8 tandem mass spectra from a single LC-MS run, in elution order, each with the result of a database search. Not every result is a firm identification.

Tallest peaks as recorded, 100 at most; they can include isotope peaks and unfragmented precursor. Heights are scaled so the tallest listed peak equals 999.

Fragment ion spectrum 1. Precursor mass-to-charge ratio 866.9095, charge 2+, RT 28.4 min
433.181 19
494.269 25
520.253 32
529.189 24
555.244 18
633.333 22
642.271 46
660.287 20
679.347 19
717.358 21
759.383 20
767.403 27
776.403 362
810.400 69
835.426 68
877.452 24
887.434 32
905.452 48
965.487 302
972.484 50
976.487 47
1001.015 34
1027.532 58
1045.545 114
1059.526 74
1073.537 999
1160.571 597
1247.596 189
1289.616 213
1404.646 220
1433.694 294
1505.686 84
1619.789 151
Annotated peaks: 494.27 -> y4, 555.24 -> b5-H2O, 642.27 -> b6-H2O, 660.29 -> b6, 679.35 -> y6, 759.38 -> y7-NH3, 776.40 -> y7, 887.43 -> y8-H2O, 905.45 -> y8, 976.49 -> y9, 1073.54 -> y10, 1160.57 -> y11, 1289.62 -> y12, 1404.65 -> y13, 1505.69 -> y14
Suggested sequence: LNTDESPAT[Formyl]PGQYGVR
Match probability: 0.90
Close rivals: none in contention
Molecular formula: C73H113N21O28
Intensity explained: 64%
Bond coverage: 10 of 15

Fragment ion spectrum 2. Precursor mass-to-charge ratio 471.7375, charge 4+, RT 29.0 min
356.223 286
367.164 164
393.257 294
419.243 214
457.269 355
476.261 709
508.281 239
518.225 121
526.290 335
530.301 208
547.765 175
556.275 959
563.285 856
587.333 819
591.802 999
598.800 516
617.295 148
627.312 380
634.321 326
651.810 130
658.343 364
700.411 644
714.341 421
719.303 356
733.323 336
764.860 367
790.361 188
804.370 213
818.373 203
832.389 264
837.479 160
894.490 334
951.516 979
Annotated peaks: 356.22 -> b3, 393.26 -> y3, 419.24 -> y7++, 457.27 -> b4, 476.26 -> y9++, 530.30 -> y4, 563.29 -> y10++, 587.33 -> y5, 598.80 -> y11++, 617.30 -> b5, 634.32 -> y12++, 700.41 -> y6, 714.34 -> y13++, 764.86 -> y14++, 837.48 -> y7, 894.49 -> y8, 951.52 -> y9
Suggested sequence: IEITC[Carbamidomethyl]AAC[Propionamide]GGHLGHVFK
Match probability: 0.90
Close rivals: none in contention
Molecular formula: C82H130N24O23S2
Intensity explained: 58%
Bond coverage: 12 of 16

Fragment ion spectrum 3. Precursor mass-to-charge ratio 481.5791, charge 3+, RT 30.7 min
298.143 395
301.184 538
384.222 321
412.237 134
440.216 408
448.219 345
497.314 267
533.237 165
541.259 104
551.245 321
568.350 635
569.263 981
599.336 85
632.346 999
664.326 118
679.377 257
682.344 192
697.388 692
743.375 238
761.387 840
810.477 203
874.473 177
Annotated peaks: 298.14 -> PAE internal, 301.18 -> y3, 440.22 -> b5, 551.25 -> b6-H2O, 569.26 -> b6, 632.35 -> y6, 664.33 -> b7-H2O, 682.34 -> b7, 743.38 -> y7-H2O, 761.39 -> y7, 874.47 -> y8
Suggested sequence: PSSPAELESLMGPK
Match probability: 0.75
Close rivals: PSSPAELEALM[Oxidation]GPK (0.10)
Another sequence also explains some of the peaks.

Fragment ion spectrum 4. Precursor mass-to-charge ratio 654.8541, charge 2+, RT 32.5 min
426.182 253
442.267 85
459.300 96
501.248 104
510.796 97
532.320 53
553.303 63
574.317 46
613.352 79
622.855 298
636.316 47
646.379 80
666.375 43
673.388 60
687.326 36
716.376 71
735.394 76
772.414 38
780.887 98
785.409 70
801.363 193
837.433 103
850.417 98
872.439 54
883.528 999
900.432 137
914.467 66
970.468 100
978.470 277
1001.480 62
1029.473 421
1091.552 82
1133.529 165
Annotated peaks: 426.18 -> b3, 442.27 -> y8++, 459.30 -> y4, 510.80 -> y9++, 574.32 -> y5, 622.86 -> parent-CH4SO++, 636.32 -> b5, 673.39 -> y6, 735.39 -> b6, 850.42 -> b7, 883.53 -> y8, 978.47 -> b8, 1091.55 -> b9
Suggested sequence: [Formyl]-M[Oxidation]IHPIVDQLAK
Match probability: 0.80
Close rivals: something unlisted (0.20)

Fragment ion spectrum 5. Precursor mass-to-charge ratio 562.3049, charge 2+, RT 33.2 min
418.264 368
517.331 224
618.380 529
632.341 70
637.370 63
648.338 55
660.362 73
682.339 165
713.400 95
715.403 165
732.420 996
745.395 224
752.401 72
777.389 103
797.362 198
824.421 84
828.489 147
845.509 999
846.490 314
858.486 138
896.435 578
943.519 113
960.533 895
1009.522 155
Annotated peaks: 418.26 -> y4, 517.33 -> y5, 618.38 -> y6, 715.40 -> y7-NH3, 732.42 -> y7, 828.49 -> y8-NH3, 845.51 -> y8, 960.53 -> y9
Suggested sequence: YDLNTVISAK
Match probability: 0.99
Close rivals: none in contention
Molecular formula: C50H82N12O17
Intensity explained: 63%
Bond coverage: 6 of 9

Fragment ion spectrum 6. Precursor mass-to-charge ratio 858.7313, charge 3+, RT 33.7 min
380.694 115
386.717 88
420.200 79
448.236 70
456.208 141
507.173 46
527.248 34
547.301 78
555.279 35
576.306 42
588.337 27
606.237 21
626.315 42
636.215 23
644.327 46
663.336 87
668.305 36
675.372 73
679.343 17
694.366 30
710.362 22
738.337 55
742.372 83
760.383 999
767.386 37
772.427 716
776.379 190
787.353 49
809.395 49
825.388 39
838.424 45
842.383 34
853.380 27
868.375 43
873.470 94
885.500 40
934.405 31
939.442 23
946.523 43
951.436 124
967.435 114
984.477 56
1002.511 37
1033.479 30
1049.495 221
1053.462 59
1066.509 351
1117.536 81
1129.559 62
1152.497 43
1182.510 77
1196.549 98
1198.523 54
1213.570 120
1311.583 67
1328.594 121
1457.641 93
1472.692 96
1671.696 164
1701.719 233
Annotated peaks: 380.69 -> y8++, 456.21 -> PSGVD internal, 507.17 -> FDED internal, 527.25 -> PSGVDA internal, 576.31 -> y6, 663.34 -> y7, 710.36 -> PH[Oxidation]NVVF internal, 742.37 -> y8-H2O, 760.38 -> y8, 868.38 -> b8, 873.47 -> y9, 939.44 -> a9, 967.44 -> b9, 1002.51 -> y10, 1049.50 -> b10-NH3, 1066.51 -> b10, 1117.54 -> y11, 1196.55 -> b11-NH3, 1213.57 -> b11, 1311.58 -> b12-NH3, 1328.59 -> b12, 1457.64 -> b13, 1701.72 -> b15
Suggested sequence: NNAGFPH[Oxidation]NVVFDEDEIPSGVDASK
Match probability: 0.20
Close rivals: NNAGFP[Oxidation]HNVVFDEDEIPSGVDASK (0.15); something unlisted (0.65)
Localization is not certain.

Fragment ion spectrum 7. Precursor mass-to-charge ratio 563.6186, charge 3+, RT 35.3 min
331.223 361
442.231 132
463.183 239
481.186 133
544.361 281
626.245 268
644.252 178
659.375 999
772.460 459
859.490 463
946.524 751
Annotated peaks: 442.23 -> LN[Deamidated]NV internal, 626.25 -> b5-H2O, 644.25 -> b5, 659.38 -> y6, 772.46 -> y7, 859.49 -> y8, 946.52 -> y9
Suggested sequence: YYSETVSSLN[Deamidated]NVLAK
Match probability: 0.45
Close rivals: YYSETVSSLNN[Deamidated]VLAK (0.40); something unlisted (0.15)
Localization is not certain.

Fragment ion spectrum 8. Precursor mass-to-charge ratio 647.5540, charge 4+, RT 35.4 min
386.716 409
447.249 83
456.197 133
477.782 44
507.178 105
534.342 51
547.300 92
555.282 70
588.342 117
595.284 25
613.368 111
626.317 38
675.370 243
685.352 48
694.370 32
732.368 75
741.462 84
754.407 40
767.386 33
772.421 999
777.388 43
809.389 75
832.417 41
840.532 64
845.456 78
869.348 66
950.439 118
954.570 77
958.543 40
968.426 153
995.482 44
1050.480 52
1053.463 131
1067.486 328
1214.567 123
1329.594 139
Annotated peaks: 386.72 -> y8++, 547.30 -> PHNVV internal, 555.28 -> PSGVDV internal, 588.34 -> y6, 675.37 -> y7, 694.37 -> PHNVVF internal, 754.41 -> y8-H2O, 772.42 -> y8, 869.35 -> b8, 968.43 -> b9, 1050.48 -> b10-NH3, 1067.49 -> b10, 1214.57 -> b11, 1329.59 -> b12
Suggested sequence: NN[Deamidated]AGYPHNVVFDEDEIPSGVDVAK
Match probability: 0.35
Close rivals: N[Deamidated]NAGYPHNVVFDEDEIPSGVDVAK (0.30); NNAGYPHN[Deamidated]VVFDEDEIPSGVDVAK (0.20); something unlisted (0.15)
Localization is not certain.

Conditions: Derived from Arabidopsis thaliana. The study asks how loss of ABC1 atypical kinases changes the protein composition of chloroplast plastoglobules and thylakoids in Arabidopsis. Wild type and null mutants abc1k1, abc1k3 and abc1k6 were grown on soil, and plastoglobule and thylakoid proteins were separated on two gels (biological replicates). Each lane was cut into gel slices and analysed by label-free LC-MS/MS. The sample: strain: Col-0; time: 2.5 weeks growth; medium: soil, 16 hour photoperiod. The proteins had been digested by trypsin. What were the spectra measured on? Q Exactive.